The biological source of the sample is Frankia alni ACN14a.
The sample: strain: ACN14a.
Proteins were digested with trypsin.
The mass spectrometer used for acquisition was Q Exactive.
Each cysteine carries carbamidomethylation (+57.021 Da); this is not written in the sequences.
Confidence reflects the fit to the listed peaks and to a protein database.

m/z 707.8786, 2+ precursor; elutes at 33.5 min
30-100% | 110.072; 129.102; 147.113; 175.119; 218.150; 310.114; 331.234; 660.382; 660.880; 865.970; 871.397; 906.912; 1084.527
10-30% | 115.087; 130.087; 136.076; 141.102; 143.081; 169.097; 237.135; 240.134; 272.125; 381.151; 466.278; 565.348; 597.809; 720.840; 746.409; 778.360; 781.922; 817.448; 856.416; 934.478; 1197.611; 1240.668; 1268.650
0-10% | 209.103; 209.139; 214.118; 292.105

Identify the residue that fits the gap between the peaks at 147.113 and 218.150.
The interval measures 71.037 and matches alanine (A), residue mass 71.037.

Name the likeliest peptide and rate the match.
- AAELAERDLDLAK, probability 99%

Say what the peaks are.
147.113  y1 +K
218.150  y2 +A
331.234  y3 +L
143.081  b2 +AA
272.125  b3 +E
856.416  b8
1084.527  b10 +LD
1197.611  b11 +L
1268.650  b12 +A
129.102  y1-H2O
130.087  y1-NH3
115.087  a2

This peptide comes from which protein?
Chaperone protein ClpB (clpB, Q0RBC0), residues 487 to 499.

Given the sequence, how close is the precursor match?
Theoretical m/z 707.8805; mass error -2.6 ppm.

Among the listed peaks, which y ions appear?
y1, y2 and y3.